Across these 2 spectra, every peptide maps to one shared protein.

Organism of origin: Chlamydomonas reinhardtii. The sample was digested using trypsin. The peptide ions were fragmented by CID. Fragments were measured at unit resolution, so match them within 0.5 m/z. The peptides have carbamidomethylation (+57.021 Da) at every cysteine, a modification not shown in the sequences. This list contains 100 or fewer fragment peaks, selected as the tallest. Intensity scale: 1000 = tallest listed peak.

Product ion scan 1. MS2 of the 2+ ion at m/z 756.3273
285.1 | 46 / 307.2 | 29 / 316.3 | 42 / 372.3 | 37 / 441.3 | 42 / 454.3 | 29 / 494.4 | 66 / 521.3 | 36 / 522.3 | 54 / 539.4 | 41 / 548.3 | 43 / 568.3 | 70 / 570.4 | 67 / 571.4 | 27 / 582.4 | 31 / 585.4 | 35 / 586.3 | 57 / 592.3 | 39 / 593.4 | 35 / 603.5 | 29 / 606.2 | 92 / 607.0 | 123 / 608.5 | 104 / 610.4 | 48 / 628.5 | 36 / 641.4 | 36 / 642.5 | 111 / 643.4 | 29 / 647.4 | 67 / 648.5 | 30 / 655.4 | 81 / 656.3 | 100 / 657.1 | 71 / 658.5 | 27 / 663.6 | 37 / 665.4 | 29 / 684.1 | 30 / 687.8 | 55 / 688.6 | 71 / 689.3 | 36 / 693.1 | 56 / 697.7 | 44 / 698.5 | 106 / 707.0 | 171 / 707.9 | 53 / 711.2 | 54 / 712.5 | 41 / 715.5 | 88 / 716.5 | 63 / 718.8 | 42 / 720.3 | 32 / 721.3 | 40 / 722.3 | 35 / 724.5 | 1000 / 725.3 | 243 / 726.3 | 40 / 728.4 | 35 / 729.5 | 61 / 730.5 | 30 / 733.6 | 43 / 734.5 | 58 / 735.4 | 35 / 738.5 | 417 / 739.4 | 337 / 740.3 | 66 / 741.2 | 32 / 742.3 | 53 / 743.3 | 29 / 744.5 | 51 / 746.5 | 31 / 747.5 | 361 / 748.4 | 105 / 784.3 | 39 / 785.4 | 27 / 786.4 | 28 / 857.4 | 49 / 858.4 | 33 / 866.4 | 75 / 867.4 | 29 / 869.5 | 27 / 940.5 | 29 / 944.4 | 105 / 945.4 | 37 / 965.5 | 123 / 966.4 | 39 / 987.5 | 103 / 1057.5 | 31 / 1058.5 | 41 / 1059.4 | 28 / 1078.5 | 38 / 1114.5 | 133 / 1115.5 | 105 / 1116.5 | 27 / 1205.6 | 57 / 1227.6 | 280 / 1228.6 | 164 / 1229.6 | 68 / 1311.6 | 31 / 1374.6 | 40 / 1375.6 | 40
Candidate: HM(+15.99)LGLCESNFCK
Confidence in the match: almost certain, 99%
Fragment assignments: 285.1 b2, 307.2 y2, 454.3 y3, 655.4 y5, 728.4 b6, 747.5 precursor-H2O^2, 784.3 y6, 857.4 b7, 858.4 b7 13C, 944.4 y7 or b8, 1057.5 y8, 1058.5 b9, 1059.4 b9 13C, 1114.5 y9, 1115.5 y9 13C, 1205.6 b10, 1227.6 y10, 1228.6 y10 13C, 1374.6 y11, 1375.6 y11 13C

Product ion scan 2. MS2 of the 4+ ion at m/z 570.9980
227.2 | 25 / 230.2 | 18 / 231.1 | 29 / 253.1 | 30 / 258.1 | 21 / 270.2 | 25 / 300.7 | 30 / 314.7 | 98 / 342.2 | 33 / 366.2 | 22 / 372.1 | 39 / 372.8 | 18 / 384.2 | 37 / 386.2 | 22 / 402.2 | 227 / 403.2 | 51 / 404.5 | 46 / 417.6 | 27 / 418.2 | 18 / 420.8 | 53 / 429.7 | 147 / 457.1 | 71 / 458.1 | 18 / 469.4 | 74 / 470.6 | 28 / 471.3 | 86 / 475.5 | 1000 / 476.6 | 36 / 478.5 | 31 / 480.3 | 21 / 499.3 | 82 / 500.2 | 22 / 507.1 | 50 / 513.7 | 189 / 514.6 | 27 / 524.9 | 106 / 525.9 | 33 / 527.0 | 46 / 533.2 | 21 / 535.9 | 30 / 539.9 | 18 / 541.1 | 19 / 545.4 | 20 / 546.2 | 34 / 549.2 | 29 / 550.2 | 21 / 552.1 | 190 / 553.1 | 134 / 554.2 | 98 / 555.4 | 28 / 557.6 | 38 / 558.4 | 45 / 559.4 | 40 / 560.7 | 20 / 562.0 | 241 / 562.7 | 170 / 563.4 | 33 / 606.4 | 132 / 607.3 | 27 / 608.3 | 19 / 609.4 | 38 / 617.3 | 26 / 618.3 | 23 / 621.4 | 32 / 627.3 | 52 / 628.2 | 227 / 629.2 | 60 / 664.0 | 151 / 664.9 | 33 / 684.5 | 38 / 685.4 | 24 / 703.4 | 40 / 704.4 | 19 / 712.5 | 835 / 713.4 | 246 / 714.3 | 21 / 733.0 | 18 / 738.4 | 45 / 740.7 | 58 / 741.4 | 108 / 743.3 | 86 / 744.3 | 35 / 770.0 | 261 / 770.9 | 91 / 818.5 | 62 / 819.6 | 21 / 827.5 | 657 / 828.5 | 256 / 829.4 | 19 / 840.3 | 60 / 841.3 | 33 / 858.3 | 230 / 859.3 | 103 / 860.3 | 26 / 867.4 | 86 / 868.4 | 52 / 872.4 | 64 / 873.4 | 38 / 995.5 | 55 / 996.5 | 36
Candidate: KGTDPEDDPDYVDDKFCHK
Confidence in the match: almost certain, 99%
Fragment assignments: 314.7 b6^2, 402.2 b4, 403.2 b4 13C, 429.7 b8^2, 475.5 y11^3 or y7^2, 499.3 b5, 500.2 b5 13C, 513.7 y12^3, 524.9 y8^2, 552.1 y13^3, 606.4 y9^2, 628.2 b6, 629.2 b6 13C, 664.0 y10^2, 712.5 y11^2 or b18^3, 743.3 b7, 744.3 b7 13C, 770.0 y12^2, 827.5 y13^2, 858.3 b8, 859.3 b8 13C

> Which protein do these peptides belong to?
Uncharacterized protein (CHLRE_10g421300v5, A0A2K3D970).

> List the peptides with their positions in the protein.
KGTDPEDDPDYVDDKFCHK (38-56), HMLGLCESNFCK (207-218).

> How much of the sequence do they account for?
Sequence coverage: 31/372 residues, 8%.